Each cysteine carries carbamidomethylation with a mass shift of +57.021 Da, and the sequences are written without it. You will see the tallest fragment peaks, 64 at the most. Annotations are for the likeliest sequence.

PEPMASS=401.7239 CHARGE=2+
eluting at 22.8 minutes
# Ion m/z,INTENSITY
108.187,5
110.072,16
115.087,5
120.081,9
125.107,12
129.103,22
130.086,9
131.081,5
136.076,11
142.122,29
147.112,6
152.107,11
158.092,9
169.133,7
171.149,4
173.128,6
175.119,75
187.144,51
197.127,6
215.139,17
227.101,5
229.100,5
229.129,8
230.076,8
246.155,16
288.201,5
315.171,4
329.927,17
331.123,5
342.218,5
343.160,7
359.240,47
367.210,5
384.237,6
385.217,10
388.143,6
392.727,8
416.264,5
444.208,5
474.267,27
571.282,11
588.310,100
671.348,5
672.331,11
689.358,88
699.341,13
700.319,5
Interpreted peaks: {"y1-NH3": 158.092, "y1": 175.119, "a2": 187.144, "b2-H2O": 197.127, "b2": 215.139, "y2-NH3": 229.129, "int. ND": 230.076, "y2": 246.155, "int. TND": 331.123, "y3-NH3": 342.218, "int. NDI": 343.160, "y3": 359.240, "b4": 444.208, "y4": 474.267, "y5-NH3": 571.282, "y5": 588.310, "y6-H2O": 671.348, "y6-NH3": 672.331, "y6": 689.358}
Top hit: LTNDIAR
Reliability: secure
Elemental formula: C33H59N11O12 | Backbone bonds with an ion: 6 of 6

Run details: For digestion, trypsin was used.